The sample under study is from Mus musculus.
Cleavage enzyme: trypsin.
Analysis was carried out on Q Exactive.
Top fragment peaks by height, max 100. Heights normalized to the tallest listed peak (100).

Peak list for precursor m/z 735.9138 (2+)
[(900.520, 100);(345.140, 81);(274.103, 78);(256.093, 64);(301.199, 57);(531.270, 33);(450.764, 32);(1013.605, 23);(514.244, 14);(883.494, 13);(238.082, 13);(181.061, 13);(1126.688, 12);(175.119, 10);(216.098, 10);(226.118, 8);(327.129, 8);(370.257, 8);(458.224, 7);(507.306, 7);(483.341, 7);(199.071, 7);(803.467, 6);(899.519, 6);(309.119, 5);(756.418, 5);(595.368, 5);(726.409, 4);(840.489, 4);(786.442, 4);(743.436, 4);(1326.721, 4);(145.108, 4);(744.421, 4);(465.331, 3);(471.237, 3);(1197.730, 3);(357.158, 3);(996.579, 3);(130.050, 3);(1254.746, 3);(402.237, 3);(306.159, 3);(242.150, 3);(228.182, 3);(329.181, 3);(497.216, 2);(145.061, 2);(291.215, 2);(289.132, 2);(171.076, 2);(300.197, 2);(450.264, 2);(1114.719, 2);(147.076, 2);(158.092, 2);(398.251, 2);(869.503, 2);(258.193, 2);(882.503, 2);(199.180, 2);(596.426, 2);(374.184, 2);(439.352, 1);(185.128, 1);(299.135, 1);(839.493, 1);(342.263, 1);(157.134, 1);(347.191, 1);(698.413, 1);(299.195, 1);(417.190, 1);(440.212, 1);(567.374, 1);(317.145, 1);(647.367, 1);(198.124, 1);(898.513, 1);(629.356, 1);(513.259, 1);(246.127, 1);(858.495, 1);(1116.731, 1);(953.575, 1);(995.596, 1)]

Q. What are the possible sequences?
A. [Acetyl]-SSGALLPK[iTRAQ4plex]PQMR, very strong, 99%

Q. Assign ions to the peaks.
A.
y(1)+	175.119
y(2)+	306.159
y(4)+	531.270
y(5)+	803.467
y(6)+	900.520
y(6)++	450.764
y(7)+	1013.605
y(7)++	507.306
y(8)+	1126.688
y(9)+	1197.730
y(10)+	1254.746
b(1)+	130.050
b(3)+	274.103
b(4)+	345.140
b(5)+	458.224
y(1)-NH3+	158.092
y(2)-NH3+	289.132
y(3)-NH3+	417.190
y(4)-H2O+	513.259
y(4)-NH3+	514.244
y(5)-NH3+	786.442
y(6)-NH3+	883.494
y(7)-NH3+	996.579
b(2)-H2O+	199.071
b(3)-H2O+	256.093
b(4)-H2O+	327.129
b(5)-H2O+	440.212
a(4)+	317.145
internal SG	145.061
internal AL-CO	157.134
internal AL	185.128
internal PQ-CO	198.124
internal SGA	216.098
internal PQ	226.118
internal GAL	242.150
internal SGAL	329.181
internal PK[iTRAQ4plex]-CO	342.263
internal PQM	357.158
internal PK[iTRAQ4plex]	370.257
internal LPK[iTRAQ4plex]	483.341
internal PK[iTRAQ4plex]PQ	595.368
internal LLPK[iTRAQ4plex]	596.426
internal K[iTRAQ4plex]PQM	629.356
internal PK[iTRAQ4plex]PQM	726.409
intact tag	145.108

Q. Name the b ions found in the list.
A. b1, b3, b4 and b5.

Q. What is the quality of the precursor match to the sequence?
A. Taking 735.9146 as the calculated m/z, the error equals -1.1 ppm.

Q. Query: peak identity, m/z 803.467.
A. The annotation at m/z 803.467 is y(5)+, which stands for the last 5 residues (KPQMR), charge 1+.